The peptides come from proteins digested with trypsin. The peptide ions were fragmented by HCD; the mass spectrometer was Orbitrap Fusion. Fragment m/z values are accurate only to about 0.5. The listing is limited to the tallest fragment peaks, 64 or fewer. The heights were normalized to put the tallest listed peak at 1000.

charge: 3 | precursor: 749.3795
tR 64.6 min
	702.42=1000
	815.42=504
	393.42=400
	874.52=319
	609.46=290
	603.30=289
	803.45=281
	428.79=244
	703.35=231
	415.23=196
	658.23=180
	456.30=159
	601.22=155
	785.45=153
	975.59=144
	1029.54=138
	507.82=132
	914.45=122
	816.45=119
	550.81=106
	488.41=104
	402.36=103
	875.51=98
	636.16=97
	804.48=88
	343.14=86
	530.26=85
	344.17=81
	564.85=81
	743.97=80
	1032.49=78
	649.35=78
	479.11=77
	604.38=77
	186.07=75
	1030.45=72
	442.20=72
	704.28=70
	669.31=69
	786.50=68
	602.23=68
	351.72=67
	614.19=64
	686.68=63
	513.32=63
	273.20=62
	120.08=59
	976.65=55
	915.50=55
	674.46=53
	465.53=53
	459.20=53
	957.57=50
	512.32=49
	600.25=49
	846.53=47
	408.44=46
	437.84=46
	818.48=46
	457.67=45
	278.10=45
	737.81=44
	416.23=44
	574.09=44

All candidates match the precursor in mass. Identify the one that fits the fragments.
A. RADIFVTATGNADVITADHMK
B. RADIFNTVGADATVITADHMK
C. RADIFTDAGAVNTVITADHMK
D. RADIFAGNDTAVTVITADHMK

A, that is, RADIFVTATGNADVITADHMK. Looking at matched b and y ions, we get 26 for A, 16 for B, 16 for C and 16 for D.

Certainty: very high, 99%
Assigned peaks:
120.08 Imm-F
278.10 y2+
343.14 b3+
393.42 b7-H2O++
402.36 b7++
415.23 y3+
416.23 y3+ iso1
437.84 b8++
456.30 b4+
488.41 b9++
507.82 b10-H2O++
512.32 y4-H2O+
513.32 y4-NH3+
530.26 y4+
550.81 y10++
564.85 b11-H2O++
601.22 y5+
602.23 y5+ iso1
603.30 b5+
604.38 b5+ iso1
609.46 b12++
636.16 y12++
674.46 a6+
702.42 b6+ or y6+
785.45 b7-H2O+
803.45 b7+
804.48 b7+ iso1
815.42 y7+
816.45 y7+ iso1
846.53 a8+
874.52 b8+
875.51 b8+ iso1
914.45 y8+
915.50 y8+ iso1
957.57 b9-H2O+
975.59 b9+
976.65 b9+ iso1
1029.54 y9+
1030.45 y9+ iso1
1032.49 b10+